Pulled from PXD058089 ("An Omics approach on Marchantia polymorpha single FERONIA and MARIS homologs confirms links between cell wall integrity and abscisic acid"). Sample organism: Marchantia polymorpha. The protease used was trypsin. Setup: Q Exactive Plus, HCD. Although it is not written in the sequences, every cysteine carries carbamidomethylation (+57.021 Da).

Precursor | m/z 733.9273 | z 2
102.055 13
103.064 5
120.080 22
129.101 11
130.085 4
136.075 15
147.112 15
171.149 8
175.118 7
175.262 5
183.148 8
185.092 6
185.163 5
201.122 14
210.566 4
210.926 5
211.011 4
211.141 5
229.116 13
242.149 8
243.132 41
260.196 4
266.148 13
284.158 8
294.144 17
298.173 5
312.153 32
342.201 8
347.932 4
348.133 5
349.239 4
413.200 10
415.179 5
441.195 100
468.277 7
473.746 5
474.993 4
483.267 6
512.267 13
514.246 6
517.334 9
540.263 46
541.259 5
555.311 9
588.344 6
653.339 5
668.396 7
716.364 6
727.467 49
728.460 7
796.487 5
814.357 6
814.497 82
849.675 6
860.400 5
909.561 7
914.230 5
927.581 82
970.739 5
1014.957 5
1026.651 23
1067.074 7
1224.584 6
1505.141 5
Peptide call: [Gln->pyro-Glu]-QSLEVLSPLSAVLK
Estimated confidence: very strong
Could also be: none
Modified residues: cyclisation to pyroglutamate on the N-terminus; Theoretical neutral mass: 1465.8392 Da; Explained intensity: 74%; Backbone bonds with an ion: 8 of 13; Species: Marchantia polymorpha; Order not fixed by the main ion series: Q1-L3, P8-L9, S10-V12
Fragment ions:
mz,ion
147.11,y1+
260.20,y2+
517.33,y5+
727.47,y7+
814.50,y8+
927.58,y9+
1026.65,y10+
312.15,b3+
441.20,b4+
540.26,b5+
653.34,b6+
129.10,y1-H2O+
130.09,y1-NH3+
796.49,y8-H2O+
909.56,y9-H2O+
294.14,b3-H2O+
284.16,a3+
413.20,a4+
512.27,a5+
183.15,internal-PL-CO
185.09,internal-SP
201.12,internal-SL
211.14,internal-PL
229.12,internal-EV
243.13,internal-LE
298.17,internal-LSP
342.20,internal-LEV
468.28,internal-PLSAV
102.06,E immonium